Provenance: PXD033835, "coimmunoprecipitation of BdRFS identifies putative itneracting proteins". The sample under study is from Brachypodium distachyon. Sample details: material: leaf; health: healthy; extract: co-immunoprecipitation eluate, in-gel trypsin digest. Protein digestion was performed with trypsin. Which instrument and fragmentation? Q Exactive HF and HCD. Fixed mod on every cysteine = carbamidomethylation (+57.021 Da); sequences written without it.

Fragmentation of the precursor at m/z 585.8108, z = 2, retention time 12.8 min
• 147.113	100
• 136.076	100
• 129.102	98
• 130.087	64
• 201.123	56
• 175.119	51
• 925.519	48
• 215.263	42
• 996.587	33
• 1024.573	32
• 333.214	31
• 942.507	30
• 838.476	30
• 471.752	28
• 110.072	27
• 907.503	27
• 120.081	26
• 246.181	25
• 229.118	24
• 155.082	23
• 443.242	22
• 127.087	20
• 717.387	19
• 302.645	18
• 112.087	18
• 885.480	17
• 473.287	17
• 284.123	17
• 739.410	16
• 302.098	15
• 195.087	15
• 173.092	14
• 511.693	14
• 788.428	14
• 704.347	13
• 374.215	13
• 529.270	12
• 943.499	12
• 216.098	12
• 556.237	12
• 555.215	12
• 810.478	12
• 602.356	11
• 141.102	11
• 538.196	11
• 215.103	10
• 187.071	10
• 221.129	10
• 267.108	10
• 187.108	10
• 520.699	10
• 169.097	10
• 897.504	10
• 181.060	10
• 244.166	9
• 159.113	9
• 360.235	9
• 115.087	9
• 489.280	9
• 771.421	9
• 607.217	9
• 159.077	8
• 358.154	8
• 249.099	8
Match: DLGPADLEGKR
Reliability: 0.99
Monoisotopic mass: 1169.6041 Da
Explained intensity: 23%
Cleavages seen: 8 of 10
Source protein: Phosphoglycerate kinase (LOC100831948, I1HI25)
Position in protein: 82-92
Organism: Brachypodium distachyon
Neutral mass: 1169.607 Da
Peptide ends: one end was not made by the enzyme
Annotated peaks: 201.12 [a2], 175.12 [y1], 942.51 [y9], 471.75 [y9^2], 229.12 [b2], 443.24 [y8^2], 717.39 [y6], 112.09 [imm(R-17)], 885.48 [y8], 284.12 [int. PAD], 788.43 [y7], 602.36 [y5], 360.24 [y3], 489.28 [y4]